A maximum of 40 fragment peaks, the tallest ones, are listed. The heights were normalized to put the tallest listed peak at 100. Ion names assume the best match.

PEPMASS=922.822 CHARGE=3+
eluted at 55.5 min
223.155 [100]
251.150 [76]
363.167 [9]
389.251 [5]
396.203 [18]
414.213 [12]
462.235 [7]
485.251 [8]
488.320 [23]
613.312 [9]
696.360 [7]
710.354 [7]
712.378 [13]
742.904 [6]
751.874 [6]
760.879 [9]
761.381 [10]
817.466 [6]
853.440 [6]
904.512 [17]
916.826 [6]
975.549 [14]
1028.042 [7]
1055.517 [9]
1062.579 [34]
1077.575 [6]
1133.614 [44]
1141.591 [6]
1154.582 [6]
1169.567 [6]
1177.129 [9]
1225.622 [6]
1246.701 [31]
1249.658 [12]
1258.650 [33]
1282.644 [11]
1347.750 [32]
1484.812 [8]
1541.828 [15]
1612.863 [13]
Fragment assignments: y3 (389.251); y4 (488.320); y8 (904.512); y9 (975.549); y10 (1062.579); y11 (1133.614); y12 (1246.701); y13 (1347.750); y14 (1484.812); y14²⁺ (742.904); y15 (1541.828); y16 (1612.863); y20²⁺ (1028.042); y21²⁺ (1077.575); y23²⁺ (1177.129); y24²⁺ (1258.650); b2 (251.150); b3 (414.213); b4 (485.251); b5 (613.312); b6 (712.378); b9 (1055.517); b10 (1154.582); b11 (1225.622); b12 (1282.644); b13²⁺ (710.354); b14²⁺ (760.879); y24-H2O²⁺ (1249.658); b3-H2O (396.203); b8-NH3²⁺ (462.235); b14-H2O²⁺ (751.874); a2 (223.155); int(YAQ) (363.167); b14²⁺ M+1 (761.381)
Rank 1: HIYAQVIDDVAGHTLASASTLDVTLR - very strong, 99%
Molecular formula: C121H196N34O40 | Theoretical neutral mass: 2765.4348 Da | Explained intensity: 94% | Bond coverage: 17 of 25 | Taxon: Frankia alni

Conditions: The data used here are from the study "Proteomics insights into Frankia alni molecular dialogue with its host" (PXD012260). organism=Frankia alni ACN14a. Sample details: strain: ACN14a. The proteins had been digested by trypsin. Instrument | Q Exactive.